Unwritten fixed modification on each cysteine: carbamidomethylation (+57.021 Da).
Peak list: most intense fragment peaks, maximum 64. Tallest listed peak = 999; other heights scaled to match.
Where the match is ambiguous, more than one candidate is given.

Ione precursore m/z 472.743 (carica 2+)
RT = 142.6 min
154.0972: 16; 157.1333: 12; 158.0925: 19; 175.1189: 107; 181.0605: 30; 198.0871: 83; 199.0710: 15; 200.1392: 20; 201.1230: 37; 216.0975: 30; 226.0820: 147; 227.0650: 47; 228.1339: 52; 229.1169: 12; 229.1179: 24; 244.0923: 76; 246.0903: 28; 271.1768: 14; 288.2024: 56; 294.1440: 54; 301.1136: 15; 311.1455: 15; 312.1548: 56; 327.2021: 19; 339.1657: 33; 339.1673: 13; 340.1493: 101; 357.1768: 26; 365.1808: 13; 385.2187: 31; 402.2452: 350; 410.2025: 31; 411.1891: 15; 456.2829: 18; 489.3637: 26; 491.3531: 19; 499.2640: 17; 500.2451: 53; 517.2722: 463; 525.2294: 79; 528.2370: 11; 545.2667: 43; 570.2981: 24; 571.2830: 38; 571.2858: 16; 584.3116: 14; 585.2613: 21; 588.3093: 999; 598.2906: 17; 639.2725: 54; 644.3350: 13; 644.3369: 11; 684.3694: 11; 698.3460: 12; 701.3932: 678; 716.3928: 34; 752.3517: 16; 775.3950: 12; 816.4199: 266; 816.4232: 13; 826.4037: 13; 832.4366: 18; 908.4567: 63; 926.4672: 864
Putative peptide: QDLADNLR
How sure: very high, 99%
Modifications: none; Formula: C38H65N13O15; Calculated mass: 943.4723 Da; Matched intensity: 71%; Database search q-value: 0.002; Measured neutral mass: 943.471 Da; Termini: one end was not made by the enzyme; Stretches of unproven order: none
Matched peaks: 158.0925 = y1-NH3+ | 175.1189 = y1+ | 200.1392 = internal NL-CO | 201.1230 = internal DL-CO | 216.0975 = a2+ | 226.0820 = b2-H2O+ | 227.0650 = b2-NH3+ | 228.1339 = internal NL | 229.1179 = internal DL | 244.0923 = b2+ | 271.1768 = y2-NH3+ | 288.2024 = y2+ | 301.1136 = internal ADN | 339.1657 = b3-H2O+ | 340.1493 = b3-NH3+ | 357.1768 = b3+ | 385.2187 = y3-NH3+ | 402.2452 = y3+ | 410.2025 = b4-H2O+ | 411.1891 = b4-NH3+ | 499.2640 = y4-H2O+ | 500.2451 = y4-NH3+ | 517.2722 = y4+ | 525.2294 = b5-H2O+ | 570.2981 = y5-H2O+ | 571.2830 = y5-NH3+ | 588.3093 = y5+ | 639.2725 = b6-H2O+ | 684.3694 = y6-NH3+ | 701.3932 = y6+ | 752.3517 = b7-H2O+ | 816.4199 = y7+

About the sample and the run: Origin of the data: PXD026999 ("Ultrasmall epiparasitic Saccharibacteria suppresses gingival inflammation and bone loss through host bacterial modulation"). The specimen is from Schaalia odontolytica. Sample details: material: cell wall; medium: brain heart infusion (BHI) broth; time: 24 h growth; extract: mutanolysin-released cell wall proteins. Digestion: trypsin. Note that the instrument was Orbitrap Fusion.